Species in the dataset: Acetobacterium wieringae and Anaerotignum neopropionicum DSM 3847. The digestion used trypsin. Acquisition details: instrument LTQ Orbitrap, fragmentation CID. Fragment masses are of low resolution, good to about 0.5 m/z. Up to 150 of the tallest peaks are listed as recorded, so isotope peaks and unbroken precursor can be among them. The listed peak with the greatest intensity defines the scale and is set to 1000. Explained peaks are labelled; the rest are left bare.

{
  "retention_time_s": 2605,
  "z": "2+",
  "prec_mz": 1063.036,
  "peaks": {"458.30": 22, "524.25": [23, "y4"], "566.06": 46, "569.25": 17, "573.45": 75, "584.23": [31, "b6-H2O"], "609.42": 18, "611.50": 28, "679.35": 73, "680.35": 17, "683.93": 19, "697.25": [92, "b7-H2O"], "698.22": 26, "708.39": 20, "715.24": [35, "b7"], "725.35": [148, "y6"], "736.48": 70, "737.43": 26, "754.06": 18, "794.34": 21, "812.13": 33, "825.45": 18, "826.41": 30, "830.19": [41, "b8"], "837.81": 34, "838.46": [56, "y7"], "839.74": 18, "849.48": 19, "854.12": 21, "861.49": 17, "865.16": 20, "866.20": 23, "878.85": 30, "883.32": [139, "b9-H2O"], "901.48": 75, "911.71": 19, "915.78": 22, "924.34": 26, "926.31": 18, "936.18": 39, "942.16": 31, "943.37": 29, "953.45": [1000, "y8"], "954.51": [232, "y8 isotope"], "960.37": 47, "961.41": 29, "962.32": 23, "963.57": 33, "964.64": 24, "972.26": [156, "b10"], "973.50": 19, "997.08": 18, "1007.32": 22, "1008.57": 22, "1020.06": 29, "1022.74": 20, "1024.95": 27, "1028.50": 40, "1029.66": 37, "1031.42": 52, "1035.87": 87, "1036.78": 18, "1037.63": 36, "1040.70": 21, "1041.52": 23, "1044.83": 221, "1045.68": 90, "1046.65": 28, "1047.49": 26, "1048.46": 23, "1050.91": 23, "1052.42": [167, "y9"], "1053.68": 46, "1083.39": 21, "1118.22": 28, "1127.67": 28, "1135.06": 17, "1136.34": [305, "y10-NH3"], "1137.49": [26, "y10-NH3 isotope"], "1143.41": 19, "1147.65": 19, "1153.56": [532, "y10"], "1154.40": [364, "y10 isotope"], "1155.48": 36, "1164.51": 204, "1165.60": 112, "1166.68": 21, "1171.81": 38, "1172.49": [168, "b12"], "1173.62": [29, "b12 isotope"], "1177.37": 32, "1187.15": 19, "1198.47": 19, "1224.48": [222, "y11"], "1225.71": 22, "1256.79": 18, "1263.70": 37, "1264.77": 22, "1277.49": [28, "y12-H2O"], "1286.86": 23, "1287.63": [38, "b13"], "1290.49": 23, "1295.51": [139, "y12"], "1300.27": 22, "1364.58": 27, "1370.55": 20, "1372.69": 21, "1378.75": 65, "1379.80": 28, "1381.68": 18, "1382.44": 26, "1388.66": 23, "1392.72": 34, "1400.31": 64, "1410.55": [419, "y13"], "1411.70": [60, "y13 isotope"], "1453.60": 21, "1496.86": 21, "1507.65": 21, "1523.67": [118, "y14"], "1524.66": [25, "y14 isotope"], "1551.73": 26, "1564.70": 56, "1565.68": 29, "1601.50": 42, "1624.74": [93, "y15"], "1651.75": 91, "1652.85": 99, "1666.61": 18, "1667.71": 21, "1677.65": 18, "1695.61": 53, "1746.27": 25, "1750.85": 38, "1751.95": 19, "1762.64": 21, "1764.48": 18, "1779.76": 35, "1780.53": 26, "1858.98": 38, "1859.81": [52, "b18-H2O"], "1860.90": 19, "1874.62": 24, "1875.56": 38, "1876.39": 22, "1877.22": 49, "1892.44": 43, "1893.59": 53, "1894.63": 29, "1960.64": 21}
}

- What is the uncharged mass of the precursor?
  Computed: 2124.057 Da. Method: (m/z − 1.00728) × 2.

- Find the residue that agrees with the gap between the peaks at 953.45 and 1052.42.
  The step is 98.97; valine (V) has residue mass 99.07 and matches it.

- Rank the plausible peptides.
  ETAQATIDAATVDINSYITK (0.99)